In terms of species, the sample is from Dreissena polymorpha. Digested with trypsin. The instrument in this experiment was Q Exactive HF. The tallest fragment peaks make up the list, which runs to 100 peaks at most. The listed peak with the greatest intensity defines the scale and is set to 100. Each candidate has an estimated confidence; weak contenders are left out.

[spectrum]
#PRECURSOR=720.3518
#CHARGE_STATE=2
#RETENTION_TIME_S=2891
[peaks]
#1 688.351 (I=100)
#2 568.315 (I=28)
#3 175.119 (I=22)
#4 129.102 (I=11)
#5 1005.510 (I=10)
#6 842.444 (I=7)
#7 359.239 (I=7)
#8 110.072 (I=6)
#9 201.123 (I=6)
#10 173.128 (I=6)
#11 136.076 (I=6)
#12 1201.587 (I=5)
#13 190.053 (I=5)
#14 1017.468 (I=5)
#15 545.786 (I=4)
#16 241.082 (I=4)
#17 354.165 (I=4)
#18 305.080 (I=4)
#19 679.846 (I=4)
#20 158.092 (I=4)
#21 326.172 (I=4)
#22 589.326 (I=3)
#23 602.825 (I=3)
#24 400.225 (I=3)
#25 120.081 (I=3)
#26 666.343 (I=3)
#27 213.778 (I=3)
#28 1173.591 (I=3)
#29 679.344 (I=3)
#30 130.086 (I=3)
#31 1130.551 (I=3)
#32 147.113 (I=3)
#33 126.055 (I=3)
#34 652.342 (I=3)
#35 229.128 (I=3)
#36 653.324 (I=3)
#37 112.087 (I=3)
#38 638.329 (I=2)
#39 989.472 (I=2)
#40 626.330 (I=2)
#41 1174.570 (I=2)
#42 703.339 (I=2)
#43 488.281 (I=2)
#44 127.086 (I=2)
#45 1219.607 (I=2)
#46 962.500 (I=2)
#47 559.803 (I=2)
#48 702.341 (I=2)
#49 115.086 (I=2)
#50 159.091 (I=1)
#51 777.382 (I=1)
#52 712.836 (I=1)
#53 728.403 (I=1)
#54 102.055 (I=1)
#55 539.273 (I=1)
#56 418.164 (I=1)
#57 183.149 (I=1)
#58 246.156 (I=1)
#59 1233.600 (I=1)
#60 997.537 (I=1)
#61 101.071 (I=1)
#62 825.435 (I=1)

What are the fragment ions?
y(1) +R 175.119, y(2) +A 246.156, y(3) +L 359.239, y(4) +E 488.281, y(5) +T 589.326, y(9)²⁺ 568.315, b(1) +[Acetyl]-M[Oxidation] 190.053, b(2) +D 305.080, b(3) +I 418.164, y(1)-NH3 158.092, y(2)-NH3 229.128, y(6)-NH3 728.403, y(7)-NH3 842.444, y(8)-NH3 1005.510, y(9)-NH3²⁺ 559.803, b(2)-CH4SO 241.082, b(3)-CH4SO 354.165, b(8)-CH4SO 1017.468, b(9)-CH4SO 1130.551, b(10)-CH4SO 1201.587, precursor-CH4SO²⁺ 688.351, immonium E 102.055, immonium R-NH3 112.087, immonium Y 136.076

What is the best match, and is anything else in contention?
[Acetyl]-M[Oxidation]DIYNRTELAR
Confidence in the match: very strong, 99%

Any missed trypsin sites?
1, on the C-terminal side of R6.

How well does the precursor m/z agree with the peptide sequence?
The calculated value is m/z 720.3510, and the resulting error is +1.1 ppm.

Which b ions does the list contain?
b1, b2 and b3.

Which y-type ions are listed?
y1, y2, y3, y4, y5 and y9.